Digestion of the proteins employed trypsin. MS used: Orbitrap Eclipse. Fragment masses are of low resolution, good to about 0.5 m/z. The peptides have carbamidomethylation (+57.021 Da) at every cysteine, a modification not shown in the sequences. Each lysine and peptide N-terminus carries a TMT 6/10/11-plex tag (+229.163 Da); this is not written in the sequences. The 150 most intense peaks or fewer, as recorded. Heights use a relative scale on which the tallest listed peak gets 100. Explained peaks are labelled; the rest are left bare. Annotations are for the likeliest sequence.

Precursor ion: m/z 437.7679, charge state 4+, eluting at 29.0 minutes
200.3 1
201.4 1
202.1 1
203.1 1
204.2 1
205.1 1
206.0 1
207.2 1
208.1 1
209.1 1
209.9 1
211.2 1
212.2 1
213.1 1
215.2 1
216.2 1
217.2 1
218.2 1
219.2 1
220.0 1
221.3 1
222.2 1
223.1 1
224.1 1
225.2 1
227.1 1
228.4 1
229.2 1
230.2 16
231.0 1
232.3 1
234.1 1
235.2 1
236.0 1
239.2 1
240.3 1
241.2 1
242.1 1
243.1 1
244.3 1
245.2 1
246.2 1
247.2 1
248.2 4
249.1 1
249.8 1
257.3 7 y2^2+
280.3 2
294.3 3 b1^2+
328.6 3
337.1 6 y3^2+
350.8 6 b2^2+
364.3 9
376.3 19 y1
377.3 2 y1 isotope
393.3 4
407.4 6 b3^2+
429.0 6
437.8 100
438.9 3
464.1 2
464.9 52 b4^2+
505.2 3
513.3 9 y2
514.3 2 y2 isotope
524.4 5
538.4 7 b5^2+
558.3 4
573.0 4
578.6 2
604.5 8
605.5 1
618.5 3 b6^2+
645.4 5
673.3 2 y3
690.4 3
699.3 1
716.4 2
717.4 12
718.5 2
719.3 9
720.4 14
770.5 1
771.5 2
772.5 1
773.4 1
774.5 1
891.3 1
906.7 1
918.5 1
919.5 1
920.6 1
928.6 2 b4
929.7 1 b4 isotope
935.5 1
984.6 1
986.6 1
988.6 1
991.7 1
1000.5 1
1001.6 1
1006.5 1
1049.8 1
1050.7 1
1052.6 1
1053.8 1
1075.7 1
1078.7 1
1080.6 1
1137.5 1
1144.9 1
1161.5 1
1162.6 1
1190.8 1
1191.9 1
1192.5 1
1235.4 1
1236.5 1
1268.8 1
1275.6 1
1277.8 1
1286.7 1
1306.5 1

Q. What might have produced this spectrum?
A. KLIDFCHK, 0.99

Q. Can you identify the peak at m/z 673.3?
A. mz=673.3; ion=y3; description=the last 3 residues (CHK), charge 1+

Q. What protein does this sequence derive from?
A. 1,5-anhydro-D-fructose reductase (Akr1e2, Q9DCT1), residues 186 to 193; it is shared, with other genes numbering 1.